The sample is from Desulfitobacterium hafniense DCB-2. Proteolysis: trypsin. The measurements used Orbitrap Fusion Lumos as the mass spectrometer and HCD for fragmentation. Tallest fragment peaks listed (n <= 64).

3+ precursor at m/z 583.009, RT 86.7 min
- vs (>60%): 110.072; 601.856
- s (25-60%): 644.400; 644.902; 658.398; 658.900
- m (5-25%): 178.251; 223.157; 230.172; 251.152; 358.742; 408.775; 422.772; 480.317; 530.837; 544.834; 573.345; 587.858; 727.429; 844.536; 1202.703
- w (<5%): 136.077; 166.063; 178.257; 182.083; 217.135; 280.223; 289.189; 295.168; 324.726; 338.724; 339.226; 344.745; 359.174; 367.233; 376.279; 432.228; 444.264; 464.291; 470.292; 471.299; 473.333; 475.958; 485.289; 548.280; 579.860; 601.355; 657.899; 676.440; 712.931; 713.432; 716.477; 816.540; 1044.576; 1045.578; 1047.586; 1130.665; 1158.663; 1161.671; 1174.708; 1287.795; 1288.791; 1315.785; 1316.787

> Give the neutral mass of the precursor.
With 1.00728 as the proton mass, (m/z − 1.00728) × 3 = 1746.005 Da.

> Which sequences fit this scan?
[+229.1629]-K[+229.1629]EQPFGGIHIY, secure

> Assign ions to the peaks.
182.083: y1, 295.168: y2, 432.228: y3, 716.477: b2, 358.742: b2++, 844.536: b3, 422.772: b3++, 471.299: b4++, 544.834: b5++, 573.345: b6++, 1202.703: b7, 601.856: b7++, 1315.785: b8, 658.398: b8++, 816.540: a3, 1174.708: a7, 1287.795: a8, 223.157: int. IH-CO, 251.152: int. IH, 359.174: int. PFGG, 110.072: immonium H, 136.077: immonium Y, 230.172: intact tag, 658.900: b8++ iso1, 1316.787: b8 iso1

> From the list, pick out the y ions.
y1, y2 and y3.

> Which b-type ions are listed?
b2, b3, b4, b5, b6, b7 and b8.